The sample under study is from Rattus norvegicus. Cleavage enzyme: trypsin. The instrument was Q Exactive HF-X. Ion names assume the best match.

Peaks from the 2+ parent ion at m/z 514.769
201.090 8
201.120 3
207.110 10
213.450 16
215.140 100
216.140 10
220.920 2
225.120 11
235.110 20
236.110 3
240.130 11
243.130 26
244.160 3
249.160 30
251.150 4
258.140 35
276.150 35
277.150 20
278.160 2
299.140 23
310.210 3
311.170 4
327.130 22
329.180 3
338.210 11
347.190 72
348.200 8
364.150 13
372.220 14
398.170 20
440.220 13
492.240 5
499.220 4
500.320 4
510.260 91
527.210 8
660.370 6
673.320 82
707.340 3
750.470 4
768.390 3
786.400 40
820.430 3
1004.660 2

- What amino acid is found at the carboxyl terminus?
  That is lysine (K).

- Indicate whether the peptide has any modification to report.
  None.

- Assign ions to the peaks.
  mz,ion
276.150,y(2) +EK
347.190,y(3) +A
510.260,y(4) +Y
673.320,y(5) +Y
786.400,y(6) +L
243.130,b(2) +EL
258.140,y(2)-H2O
329.180,y(3)-H2O
492.240,y(4)-H2O
768.390,y(6)-H2O
225.120,b(2)-H2O
338.210,b(3)-H2O
215.140,a(2)
299.140,internal YY-CO
327.130,internal YY
364.150,internal YAE
398.170,internal YYA
527.210,internal YYAE

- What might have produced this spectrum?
  ELLYYAEK
Estimated confidence: secure
Alternative assignments: nothing close